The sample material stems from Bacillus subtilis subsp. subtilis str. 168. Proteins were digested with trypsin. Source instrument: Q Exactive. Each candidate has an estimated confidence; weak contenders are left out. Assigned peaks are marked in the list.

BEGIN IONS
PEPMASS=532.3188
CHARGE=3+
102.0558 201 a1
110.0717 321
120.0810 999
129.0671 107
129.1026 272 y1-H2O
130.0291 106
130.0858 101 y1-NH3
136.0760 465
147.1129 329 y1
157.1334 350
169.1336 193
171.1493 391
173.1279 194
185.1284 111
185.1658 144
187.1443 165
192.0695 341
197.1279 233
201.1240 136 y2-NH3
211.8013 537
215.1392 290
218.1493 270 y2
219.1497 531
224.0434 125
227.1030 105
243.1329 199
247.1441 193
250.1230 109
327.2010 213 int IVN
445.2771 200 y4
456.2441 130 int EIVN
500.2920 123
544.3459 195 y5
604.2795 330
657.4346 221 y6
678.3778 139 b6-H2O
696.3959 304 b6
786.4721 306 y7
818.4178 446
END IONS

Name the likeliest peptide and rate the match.
EKIEPVIEIVNIAK, 0.99

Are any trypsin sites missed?
1, on the C-terminal side of K2.

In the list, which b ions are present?
b6.

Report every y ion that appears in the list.
y1, y2, y4, y5, y6 and y7.

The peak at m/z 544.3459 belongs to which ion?
m/z 544.3459 = y5; the last 5 residues (VNIAK), charge 1+.